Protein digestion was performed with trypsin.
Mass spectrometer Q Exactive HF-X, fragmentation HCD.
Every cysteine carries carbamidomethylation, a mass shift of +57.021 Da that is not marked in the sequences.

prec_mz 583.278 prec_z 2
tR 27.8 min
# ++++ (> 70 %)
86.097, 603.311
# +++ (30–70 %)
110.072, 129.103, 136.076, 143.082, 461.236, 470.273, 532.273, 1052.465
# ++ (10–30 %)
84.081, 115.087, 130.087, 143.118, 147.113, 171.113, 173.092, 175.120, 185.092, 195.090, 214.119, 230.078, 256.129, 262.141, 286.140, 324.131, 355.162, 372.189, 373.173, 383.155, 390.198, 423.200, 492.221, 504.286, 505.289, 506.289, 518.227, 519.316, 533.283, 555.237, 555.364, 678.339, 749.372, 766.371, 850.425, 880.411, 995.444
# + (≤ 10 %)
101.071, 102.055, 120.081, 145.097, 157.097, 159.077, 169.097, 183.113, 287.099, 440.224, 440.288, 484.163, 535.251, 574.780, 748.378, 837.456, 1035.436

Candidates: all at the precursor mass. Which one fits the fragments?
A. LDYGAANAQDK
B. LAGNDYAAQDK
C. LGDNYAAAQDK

Candidate C. Number of matched b and y ions: 5 for A, 6 for B and 12 for C.

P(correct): 0.99
Peak labels:
imm(K-NH3): 84.08
imm(L/I): 86.10
imm(Q): 101.07
internal AA-CO: 115.09
y1-H2O: 129.10
y1-NH3: 130.09
imm(Y): 136.08
internal AA: 143.08
a2: 143.12
y1: 147.11
b2: 171.11
internal AAA: 214.12
internal DN: 230.08
y2: 262.14
b3: 286.14
internal GDN: 287.10
y3-H2O: 372.19
y3-NH3: 373.17
b4-NH3: 383.16
y3: 390.20
y4: 461.24
y10-NH3^2: 518.23
y5: 532.27
y6: 603.31
y7: 766.37
y8: 880.41
y9: 995.44
y10-NH3: 1035.44
y10: 1052.47